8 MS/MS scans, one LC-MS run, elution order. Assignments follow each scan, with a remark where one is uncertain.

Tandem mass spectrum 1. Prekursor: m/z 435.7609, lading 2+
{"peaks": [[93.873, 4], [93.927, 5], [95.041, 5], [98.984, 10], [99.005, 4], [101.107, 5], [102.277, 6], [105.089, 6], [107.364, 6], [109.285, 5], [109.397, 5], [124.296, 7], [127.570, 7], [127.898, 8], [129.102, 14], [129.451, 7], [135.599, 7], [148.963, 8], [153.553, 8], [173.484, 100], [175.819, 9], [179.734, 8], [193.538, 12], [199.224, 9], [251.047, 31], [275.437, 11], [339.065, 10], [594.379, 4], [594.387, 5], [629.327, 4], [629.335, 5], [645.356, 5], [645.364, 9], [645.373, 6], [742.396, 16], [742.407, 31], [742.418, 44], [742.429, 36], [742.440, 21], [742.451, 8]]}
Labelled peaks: no ion series assigned
Putative peptide: not identified

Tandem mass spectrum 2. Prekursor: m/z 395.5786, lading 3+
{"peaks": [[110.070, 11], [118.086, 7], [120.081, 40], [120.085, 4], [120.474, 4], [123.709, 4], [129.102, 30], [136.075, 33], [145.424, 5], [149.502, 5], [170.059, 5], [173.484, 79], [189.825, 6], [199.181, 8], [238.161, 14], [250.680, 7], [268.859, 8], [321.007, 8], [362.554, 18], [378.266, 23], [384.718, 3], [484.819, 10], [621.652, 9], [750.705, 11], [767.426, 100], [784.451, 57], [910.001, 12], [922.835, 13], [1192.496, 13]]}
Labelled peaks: no ion series assigned
Putative peptide: no peptide assigned

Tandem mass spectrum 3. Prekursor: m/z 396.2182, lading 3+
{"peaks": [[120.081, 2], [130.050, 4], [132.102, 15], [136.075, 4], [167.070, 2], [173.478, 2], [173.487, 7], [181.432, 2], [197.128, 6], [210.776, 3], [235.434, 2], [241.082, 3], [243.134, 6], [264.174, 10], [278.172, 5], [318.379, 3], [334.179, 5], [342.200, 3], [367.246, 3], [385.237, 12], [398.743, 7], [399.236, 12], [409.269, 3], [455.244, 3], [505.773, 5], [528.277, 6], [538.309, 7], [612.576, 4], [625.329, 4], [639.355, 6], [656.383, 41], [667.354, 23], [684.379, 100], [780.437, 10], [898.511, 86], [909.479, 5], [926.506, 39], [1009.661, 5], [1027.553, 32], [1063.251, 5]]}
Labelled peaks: 132.102 = y(1) | 243.134 = y(2)-H2O | 278.172 = b(4)++ | 334.179 = b(5)-NH3++ | 399.236 = b(3) | 455.244 = b(7)-NH3++ | 528.277 = b(8)++ | 538.309 = b(4)-NH3 | 656.383 = a(5) | 667.354 = b(5)-NH3 | 684.379 = b(5) | 780.437 = b(6)-NH3 | 898.511 = a(7) | 909.479 = b(7)-NH3 | 926.506 = b(7)
Putative peptide: LRERELEEI
Chance of being right: 75%
Other candidates: ELRRELEEL - 10%
Another sequence also explains some of the peaks.

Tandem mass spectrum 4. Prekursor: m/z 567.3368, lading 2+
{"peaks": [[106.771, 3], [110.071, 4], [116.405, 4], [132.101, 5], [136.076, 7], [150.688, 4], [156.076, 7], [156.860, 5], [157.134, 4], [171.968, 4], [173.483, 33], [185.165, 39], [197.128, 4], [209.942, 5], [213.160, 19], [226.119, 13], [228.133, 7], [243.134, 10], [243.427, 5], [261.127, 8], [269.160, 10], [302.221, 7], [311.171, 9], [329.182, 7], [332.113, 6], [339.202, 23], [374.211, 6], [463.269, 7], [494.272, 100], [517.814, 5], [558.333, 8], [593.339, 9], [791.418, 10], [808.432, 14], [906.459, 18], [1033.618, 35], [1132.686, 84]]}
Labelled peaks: 110.071 = imm(H) | 156.076 = y(1) | 185.165 = a(2) | 213.160 = b(2) | 269.160 = y(2) | 311.171 = int. INT-H2O | 329.182 = int. INT | 339.202 = int. PQL | 494.272 = y(4) | 558.333 = prec-H2O++ | 593.339 = y(5) | 808.432 = y(7)
Putative peptide: IVINTVPQLH
Chance of being right: 98%
Mods: none; Monoisotopic mass: 1132.6604 Da; Intensity explained: 45%; Cleavages seen: 6 of 9; Protein match: Semaphorin-4D (SEMA4D, Q92854)

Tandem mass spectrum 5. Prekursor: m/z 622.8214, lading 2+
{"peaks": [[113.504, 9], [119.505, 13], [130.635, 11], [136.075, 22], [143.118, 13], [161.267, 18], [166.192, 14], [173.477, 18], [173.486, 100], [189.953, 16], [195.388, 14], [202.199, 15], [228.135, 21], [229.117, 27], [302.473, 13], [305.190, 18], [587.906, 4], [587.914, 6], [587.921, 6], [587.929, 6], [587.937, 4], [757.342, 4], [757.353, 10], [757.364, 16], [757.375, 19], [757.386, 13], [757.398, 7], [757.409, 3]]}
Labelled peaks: no ion series assigned
Putative peptide: no confident match

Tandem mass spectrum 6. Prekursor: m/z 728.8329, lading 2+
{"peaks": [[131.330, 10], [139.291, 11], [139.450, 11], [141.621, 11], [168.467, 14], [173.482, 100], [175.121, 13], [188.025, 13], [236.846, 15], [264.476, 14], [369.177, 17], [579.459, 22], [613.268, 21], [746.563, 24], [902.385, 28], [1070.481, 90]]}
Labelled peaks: no ion series assigned
Putative peptide: none found

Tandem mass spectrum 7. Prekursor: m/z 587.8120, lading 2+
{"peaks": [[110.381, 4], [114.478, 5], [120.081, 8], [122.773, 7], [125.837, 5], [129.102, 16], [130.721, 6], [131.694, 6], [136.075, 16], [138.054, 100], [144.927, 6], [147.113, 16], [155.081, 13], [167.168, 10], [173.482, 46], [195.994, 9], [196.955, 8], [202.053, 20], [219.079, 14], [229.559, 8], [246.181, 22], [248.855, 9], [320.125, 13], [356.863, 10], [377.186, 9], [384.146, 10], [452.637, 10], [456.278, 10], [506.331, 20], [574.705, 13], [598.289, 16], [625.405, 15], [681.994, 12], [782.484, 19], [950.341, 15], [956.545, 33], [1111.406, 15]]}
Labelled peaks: 120.081 = imm(F) | 129.102 = y(1)-H2O | 136.075 = imm(Y) | 147.113 = y(1) | 155.081 = b(2)-CH4SO | 219.079 = b(2) | 246.181 = y(2) | 506.331 = y(4) | 782.484 = y(6) | 956.545 = y(8)
Putative peptide: AM(ox)SSYLFIVK
Chance of being right: 95%
Mods: oxidation on M2; Monoisotopic mass: 1173.6104 Da; Intensity explained: 31%; Cleavages seen: 5 of 9; Protein match: Sodium-coupled neutral amino acid symporter 2 (SLC38A2, Q96QD8)

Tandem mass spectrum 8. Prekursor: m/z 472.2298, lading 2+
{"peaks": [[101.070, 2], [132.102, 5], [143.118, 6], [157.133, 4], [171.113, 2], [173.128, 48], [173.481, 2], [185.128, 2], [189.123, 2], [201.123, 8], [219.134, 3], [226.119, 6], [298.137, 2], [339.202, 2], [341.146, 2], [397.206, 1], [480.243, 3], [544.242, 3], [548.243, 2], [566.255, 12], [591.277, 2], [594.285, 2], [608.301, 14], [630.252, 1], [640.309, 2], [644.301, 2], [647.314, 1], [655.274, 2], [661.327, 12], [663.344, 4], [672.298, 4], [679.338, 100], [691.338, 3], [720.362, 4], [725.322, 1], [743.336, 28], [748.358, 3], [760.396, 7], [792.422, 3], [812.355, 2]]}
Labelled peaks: 132.102 = y(1) | 201.123 = y(2)-H2O | 219.134 = y(2) | 480.243 = y(4) | 725.322 = b(7) | 812.355 = b(8)
Putative peptide: TAFGSFNSL
Chance of being right: 50%
Other candidates: SLAGAFGSSF - 15%
Another sequence also explains some of the peaks.

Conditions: The sample is from Homo sapiens. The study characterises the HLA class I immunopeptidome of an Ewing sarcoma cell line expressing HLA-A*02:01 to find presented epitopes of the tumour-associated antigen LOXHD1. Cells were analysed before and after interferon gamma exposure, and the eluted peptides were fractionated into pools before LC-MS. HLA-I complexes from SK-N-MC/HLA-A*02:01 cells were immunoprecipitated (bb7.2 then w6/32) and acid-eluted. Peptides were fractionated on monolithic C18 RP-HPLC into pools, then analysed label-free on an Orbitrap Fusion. Sample details: run type: fraction series; strain: SK-N-MC expressing HLA-A*02:01; material: cells; health: Ewing sarcoma; treatment: untreated; extract: HLA class I peptides (bb7.2 immunoprecipitation); fraction: 8. Undigested sample; no protease applied. The measurements were made on Orbitrap Fusion.